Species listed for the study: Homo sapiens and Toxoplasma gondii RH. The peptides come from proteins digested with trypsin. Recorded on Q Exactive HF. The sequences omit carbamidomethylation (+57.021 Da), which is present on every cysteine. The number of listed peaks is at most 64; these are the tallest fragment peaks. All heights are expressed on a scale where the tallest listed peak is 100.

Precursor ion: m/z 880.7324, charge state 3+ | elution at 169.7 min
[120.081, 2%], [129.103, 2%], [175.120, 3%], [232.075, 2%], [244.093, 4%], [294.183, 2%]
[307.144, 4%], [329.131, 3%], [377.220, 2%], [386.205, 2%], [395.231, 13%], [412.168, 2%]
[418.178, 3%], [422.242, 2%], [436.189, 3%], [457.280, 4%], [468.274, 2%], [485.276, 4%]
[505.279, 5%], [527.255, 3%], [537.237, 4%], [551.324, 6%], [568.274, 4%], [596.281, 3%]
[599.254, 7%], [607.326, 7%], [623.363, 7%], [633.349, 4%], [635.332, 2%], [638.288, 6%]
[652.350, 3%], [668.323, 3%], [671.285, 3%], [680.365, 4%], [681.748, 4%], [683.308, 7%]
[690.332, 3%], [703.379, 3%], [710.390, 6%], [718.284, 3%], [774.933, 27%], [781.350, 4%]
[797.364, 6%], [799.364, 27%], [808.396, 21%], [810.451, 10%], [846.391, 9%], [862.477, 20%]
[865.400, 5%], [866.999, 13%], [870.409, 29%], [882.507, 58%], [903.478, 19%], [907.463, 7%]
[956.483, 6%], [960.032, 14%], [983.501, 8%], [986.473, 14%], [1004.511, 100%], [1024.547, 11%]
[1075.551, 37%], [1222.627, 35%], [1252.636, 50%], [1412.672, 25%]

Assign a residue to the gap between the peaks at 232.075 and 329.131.
The observed gap, 97.056, agrees with the residue mass of proline (P), 97.053.

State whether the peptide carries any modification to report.
No, nothing to report.

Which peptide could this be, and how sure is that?
CAPDNLQDNTVCPATIASLYECK, secure, 99%

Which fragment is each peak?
{"y11": 1252.636, "y7": 870.409, "y6": 799.364, "y12": 1412.672, "y8": 983.501, "int. PDNLQD": 683.308, "y4": 599.254, "y2": 307.144, "int. PDNLQ": 568.274, "y6-H2O": 781.350, "y3-H2O": 418.178, "b3": 329.131, "b6": 671.285, "y3": 436.189, "y1-H2O": 129.103, "b2": 232.075}